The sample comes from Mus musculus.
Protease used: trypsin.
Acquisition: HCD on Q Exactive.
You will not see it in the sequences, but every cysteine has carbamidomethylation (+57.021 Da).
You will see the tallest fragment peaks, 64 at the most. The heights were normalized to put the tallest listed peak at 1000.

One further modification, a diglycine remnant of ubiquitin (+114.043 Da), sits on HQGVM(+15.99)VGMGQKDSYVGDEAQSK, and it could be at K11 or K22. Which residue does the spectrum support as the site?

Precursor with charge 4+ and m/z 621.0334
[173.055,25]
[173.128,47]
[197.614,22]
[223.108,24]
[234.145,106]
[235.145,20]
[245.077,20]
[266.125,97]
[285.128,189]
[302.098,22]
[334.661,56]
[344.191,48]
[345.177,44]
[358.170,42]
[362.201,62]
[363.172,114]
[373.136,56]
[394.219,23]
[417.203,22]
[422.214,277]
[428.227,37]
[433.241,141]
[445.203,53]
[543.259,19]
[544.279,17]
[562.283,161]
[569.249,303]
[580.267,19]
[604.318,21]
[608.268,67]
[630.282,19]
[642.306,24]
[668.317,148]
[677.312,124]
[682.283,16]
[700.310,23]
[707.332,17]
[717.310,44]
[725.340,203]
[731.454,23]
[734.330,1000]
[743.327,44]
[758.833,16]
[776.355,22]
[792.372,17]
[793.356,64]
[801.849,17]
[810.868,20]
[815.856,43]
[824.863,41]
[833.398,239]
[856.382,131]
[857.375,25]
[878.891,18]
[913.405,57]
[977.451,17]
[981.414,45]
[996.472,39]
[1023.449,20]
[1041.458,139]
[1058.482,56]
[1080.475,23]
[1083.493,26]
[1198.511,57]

K11 is the modified position, so the peptide reads HQGVM(+15.99)VGMGQK(+114.04)DSYVGDEAQSK. y5 at 562.283, y7 at 734.330 and y8 at 833.398 can be matched with the modification on K11, but not with it on K22.

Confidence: 0.99
Fragment annotation: 173.055 (GD internal) | 234.145 (y2) | 235.145 (y2 iso1) | 245.077 (DE internal) | 266.125 (b2) | 285.128 (b5(2+)) | 302.098 (GDE internal) | 334.661 (b6(2+)) | 344.191 (y3-H2O) | 345.177 (y3-NH3) | 358.170 (K(+114.04)D internal) | 362.201 (y3) | 363.172 (b7(2+)) | 373.136 (GDEA internal) | 394.219 (a4) | 417.203 (y8(2+)) | 422.214 (b4) | 428.227 (GQK(+114.04) internal) | 433.241 (y4) | 445.203 (K(+114.04)DS internal) | 562.283 (y5) | 569.249 (b5) | 604.318 (b6-CH4SO) | 608.268 (K(+114.04)DSY internal) | 642.306 (b11(2+)) | 668.317 (b6) | 677.312 (y6) | 707.332 (b7-H2O) | 717.310 (y7-NH3) | 725.340 (b7) | 734.330 (y7) | 743.327 (b13(2+)) | 776.355 (y13-NH3(2+)) | 815.856 (b14-H2O(2+)) | 824.863 (b14(2+)) | 833.398 (y8) | 856.382 (b8) | 878.891 (y15(2+)) | 913.405 (b9) | 1023.449 (b10-H2O) | 1041.458 (b10) | 1083.493 (y10) | 1198.511 (y11)